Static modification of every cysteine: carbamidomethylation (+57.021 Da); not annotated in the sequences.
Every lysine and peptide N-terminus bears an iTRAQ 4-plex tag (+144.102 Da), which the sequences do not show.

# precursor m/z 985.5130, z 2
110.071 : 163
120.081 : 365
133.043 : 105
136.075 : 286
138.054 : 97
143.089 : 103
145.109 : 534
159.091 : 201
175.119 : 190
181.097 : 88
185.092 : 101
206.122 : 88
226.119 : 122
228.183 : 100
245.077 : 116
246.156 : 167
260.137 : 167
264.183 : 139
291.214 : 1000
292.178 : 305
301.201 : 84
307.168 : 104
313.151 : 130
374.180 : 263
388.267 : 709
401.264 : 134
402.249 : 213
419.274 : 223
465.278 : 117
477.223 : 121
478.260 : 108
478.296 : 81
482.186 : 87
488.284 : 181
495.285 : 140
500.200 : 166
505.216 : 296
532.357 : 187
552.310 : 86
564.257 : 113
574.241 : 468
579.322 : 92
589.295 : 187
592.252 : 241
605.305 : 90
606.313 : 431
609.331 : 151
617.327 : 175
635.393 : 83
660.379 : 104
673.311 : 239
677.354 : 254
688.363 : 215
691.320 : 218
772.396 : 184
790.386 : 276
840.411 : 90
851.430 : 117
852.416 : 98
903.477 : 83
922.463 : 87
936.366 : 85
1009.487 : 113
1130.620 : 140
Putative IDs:
1) FWQAYPSAEDVLQK	99%
PTMs: only the fixed ones
Molecular formula: C87[13C]6H136N20[15N]2O25
Calculated monoisotopic mass: 1969.0189 Da
Mass error: -3.8 ppm
Share of listed intensity explained: 41%
Bond coverage: 8 of 13
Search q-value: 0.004
Neutral mass: 1969.011 Da
Order taken from the database: P6-V11
Fragment assignments: imm. F = 120.081, imm. Y = 136.075, cleaved tag = 145.109, imm. W = 159.091, a1 = 264.183, y1 = 291.214, b1 = 292.178, y2-H2O = 401.264, y2-NH3 = 402.249, y2 = 419.274, b2 = 478.260, int. PSAED = 500.200, y3 = 532.357, b3-NH3 = 589.295, b3 = 606.313, b4 = 677.354, b5 = 840.411, y9 = 1130.620

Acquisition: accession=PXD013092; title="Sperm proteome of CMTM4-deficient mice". The material is from Mus musculus. Experimental condition: material: sperm; itraq mix: Cmtm4 knockout and wild type. Proteolysis was carried out with trypsin. Run on Q Exactive.